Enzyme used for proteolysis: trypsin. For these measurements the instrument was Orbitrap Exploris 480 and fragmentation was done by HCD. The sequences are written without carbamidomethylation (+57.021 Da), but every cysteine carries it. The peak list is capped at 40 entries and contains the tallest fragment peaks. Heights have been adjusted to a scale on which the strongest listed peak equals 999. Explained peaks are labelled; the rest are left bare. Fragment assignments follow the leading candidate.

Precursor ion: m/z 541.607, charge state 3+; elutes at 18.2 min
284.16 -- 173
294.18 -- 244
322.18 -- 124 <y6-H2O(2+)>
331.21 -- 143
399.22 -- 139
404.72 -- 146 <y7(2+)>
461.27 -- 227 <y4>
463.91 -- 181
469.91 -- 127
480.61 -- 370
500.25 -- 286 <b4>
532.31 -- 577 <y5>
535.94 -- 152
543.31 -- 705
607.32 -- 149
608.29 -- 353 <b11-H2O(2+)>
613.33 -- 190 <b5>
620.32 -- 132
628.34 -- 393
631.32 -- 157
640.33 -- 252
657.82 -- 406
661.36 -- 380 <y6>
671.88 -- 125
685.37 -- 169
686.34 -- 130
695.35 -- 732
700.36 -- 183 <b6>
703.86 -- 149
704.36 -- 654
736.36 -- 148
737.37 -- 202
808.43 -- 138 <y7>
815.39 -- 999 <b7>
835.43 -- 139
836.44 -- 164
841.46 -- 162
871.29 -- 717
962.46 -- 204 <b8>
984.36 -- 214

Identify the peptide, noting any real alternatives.
ERVDLSDFEAAKDK
ID confidence: confident, 99%
Close rivals: n/a

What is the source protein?
ATP-dependent zinc metalloprotease FtsH (ftsH, Q1D491), residues 381 to 394.

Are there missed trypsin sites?
It contains 2, located after R2 and K12.

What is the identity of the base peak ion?
The peak at m/z 815.39 is b7: the first 7 residues (ERVDLSD), charge 1+.